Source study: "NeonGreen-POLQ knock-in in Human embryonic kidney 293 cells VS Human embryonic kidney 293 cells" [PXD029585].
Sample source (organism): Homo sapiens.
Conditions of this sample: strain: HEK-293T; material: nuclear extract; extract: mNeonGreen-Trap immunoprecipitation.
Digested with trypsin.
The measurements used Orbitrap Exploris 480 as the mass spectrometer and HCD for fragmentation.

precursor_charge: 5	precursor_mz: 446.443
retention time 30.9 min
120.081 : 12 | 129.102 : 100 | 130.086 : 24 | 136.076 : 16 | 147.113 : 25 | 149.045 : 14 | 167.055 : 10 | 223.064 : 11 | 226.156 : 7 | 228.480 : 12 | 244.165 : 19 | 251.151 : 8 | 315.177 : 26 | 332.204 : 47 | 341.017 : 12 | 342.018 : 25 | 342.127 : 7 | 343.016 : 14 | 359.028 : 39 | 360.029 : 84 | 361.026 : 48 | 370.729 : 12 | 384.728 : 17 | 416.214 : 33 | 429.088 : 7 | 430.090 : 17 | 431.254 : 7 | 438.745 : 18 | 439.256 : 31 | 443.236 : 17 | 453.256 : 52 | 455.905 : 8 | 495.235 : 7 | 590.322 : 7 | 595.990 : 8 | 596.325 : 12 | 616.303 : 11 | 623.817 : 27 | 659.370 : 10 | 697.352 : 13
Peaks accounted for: y1 at 147.11, y2 at 244.17, y6 at 659.37, y15(3+) at 595.99, b3 at 315.18, b4 at 443.24, y1-18 at 129.10, y1-17 at 130.09, y2-18 at 226.16, Imm-Y at 136.08, y15(3+) iso1 at 596.33
Proposed sequence: RTGQPM(+15.99)IHIYLDKETGKPK
Reliability: 90%
Formula: C98H162N28O29S
Calculated mass: 2227.1783 Da
Matched intensity: 30%
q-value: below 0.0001
Precursor neutral mass: 2227.179 Da